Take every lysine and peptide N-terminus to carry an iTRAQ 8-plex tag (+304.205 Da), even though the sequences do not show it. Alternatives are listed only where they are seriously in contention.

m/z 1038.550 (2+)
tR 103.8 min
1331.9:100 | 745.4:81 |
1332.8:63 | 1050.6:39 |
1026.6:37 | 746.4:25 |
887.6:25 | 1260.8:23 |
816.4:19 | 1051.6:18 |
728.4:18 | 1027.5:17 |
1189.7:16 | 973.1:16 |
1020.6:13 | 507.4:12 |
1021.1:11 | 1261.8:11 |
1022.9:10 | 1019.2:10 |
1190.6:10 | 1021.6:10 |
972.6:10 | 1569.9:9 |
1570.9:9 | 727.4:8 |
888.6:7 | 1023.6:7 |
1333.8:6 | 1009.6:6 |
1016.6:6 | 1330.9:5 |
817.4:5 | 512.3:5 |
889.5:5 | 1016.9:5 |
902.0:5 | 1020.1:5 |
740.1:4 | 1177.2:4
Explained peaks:
* 745.4 = y(8)
* 816.4 = y(9)
* 1026.6 = y(11)
* 1189.7 = y(12)
* 1569.9 = y(16)
* 507.4 = b(2)
* 887.6 = b(6)
* 1050.6 = b(7)
* 1260.8 = b(9)
* 1331.9 = b(10)
* 727.4 = y(8)-H2O
* 728.4 = y(8)-NH3
* 1009.6 = y(11)-NH3
* 746.4 = y(8) isotope
* 817.4 = y(9) isotope
* 888.6 = b(6) isotope
* 1027.5 = y(11) isotope
* 1051.6 = b(7) isotope
* 1190.6 = y(12) isotope
* 1261.8 = b(9) isotope
* 1332.8 = b(10) isotope
* 1570.9 = y(16) isotope
First choice: TTPPSVYPLAPGSAAQTN (prob. 90%)
Molecular formula: C85[13C]7H146N23[15N]O30; Explained intensity: 80%; Bonds covered: 5 of 17; Residues whose order the peaks leave open: T1-T2, P3-V6, P8-L9, P11-N18

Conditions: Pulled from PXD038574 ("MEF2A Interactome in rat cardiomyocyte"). Sample origin: Rattus norvegicus. Sample details: strain: Sprague Dawley; material: primary neonatal cardiomyocytes; treatment: anti-Flag immunoprecipitation; medium: DMEM/F12 with 10% fetal bovine serum; mixed conditions: 3 Flag-MEF2A transfected and 3 non-transfected control IPs. Protein cleavage by trypsin. Acquired on Orbitrap Fusion with CID. Low-resolution MS/MS; allow 0.5 m/z on fragment masses.